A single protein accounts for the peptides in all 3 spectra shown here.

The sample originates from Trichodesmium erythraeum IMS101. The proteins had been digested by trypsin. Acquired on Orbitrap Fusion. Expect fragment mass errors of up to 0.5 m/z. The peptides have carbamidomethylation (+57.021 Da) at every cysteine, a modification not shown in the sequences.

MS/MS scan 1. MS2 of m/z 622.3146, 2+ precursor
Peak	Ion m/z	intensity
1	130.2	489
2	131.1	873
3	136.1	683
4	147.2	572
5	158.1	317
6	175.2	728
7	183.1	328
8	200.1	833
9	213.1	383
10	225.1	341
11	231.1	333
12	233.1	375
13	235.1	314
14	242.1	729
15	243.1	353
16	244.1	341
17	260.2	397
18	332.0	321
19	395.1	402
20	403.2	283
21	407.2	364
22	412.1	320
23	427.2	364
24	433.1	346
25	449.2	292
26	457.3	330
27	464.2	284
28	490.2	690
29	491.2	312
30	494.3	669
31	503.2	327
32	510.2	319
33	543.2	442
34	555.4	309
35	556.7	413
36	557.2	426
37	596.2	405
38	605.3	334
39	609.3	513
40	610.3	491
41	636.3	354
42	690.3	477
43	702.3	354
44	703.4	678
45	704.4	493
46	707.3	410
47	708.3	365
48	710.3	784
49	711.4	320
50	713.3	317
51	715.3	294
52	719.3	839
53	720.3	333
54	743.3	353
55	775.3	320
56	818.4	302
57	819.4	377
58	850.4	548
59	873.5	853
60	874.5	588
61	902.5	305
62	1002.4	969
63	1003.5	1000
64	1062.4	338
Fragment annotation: 1002.4 y(8), 873.5 y(7), 710.3 y(6), 242.1 b(2), 136.1 immonium Y, 494.3 y(4), 874.5 y(7) M+1, 147.2 y(1), 609.3 y(5), 260.2 y(2), 407.2 y(3), 225.1 b(2)-NH3, 711.4 y(6) M+1
Match: IQEYTDSFIK
ID confidence: 99%
Other contenders: none found

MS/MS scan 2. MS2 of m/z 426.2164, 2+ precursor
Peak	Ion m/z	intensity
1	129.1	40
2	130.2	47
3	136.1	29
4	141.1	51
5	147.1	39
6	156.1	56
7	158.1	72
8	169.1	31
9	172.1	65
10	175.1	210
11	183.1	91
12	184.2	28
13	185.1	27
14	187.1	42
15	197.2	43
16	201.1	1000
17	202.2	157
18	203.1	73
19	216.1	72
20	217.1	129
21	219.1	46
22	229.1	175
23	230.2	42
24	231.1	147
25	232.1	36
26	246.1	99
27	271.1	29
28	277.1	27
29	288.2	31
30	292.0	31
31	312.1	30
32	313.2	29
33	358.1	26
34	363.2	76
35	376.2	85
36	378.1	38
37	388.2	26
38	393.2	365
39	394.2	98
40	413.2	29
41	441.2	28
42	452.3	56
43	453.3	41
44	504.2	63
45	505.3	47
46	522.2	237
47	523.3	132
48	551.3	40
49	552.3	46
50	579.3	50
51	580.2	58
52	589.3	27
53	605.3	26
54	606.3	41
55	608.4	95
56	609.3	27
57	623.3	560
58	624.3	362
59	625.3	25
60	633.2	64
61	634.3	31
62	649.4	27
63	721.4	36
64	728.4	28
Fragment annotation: 201.1 a(2), 623.3 y(5), 393.2 y(3), 522.2 y(4), 175.1 y(1), 229.1 b(2), 246.1 y(2), 394.2 y(3) M+1, 376.2 y(3)-NH3, 504.2 y(4)-H2O, 441.2 b(4)-H2O, 649.4 a(6), 605.3 y(5)-H2O
Match: DLTEFAR
ID confidence: 99%
Other contenders: none found

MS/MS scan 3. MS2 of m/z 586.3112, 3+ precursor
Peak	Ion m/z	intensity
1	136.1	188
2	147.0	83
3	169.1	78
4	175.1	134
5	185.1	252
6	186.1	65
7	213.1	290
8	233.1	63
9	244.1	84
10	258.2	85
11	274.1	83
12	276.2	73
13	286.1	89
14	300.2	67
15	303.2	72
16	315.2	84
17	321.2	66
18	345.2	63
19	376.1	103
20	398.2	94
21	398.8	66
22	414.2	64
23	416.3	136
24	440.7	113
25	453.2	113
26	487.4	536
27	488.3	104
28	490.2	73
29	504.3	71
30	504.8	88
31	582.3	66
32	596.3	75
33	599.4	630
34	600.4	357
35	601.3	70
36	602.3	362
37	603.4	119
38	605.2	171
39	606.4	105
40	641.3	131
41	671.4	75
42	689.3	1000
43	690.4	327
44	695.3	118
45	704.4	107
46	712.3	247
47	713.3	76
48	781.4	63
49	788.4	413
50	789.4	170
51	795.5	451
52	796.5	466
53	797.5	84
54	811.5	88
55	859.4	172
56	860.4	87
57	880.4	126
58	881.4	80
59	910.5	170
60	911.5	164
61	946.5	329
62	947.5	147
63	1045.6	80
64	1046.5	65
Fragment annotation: 689.3 y(6), 487.4 y(4), 788.4 y(7), 602.3 y(5), 946.5 y(9), 690.4 y(6) M+1, 213.1 b(2), 185.1 a(2), 712.3 b(7), 859.4 y(8), 789.4 y(7) M+1, 947.5 y(9) M+1, 416.3 y(3), 175.1 y(1), 641.3 b(6), 880.4 b(9)-H2O, 603.4 y(5) M+1, 695.3 b(7)-NH3, 440.7 b(9)-H2O²⁺, 488.3 y(4) M+1, 398.2 b(4), 286.1 y(2)-NH3, 811.5 b(8), 860.4 y(8) M+1, 244.1 y(4)²⁺, 881.4 b(9)-H2O M+1, 1045.6 y(10), 713.3 b(7) M+1, 303.2 y(2), 321.2 b(6)²⁺, 1046.5 y(10) M+1, 345.2 y(6)²⁺
Match: VIGQNEAVSAVSDAIQR
ID confidence: 99%
Other contenders: none found

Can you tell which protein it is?
Chaperone protein ClpB (clpB, Q118T1).

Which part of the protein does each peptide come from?
IQEYTDSFIK (62-71), DLTEFAR (169-175), VIGQNEAVSAVSDAIQR (576-592).

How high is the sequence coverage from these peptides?
34 of its 870 residues (4%).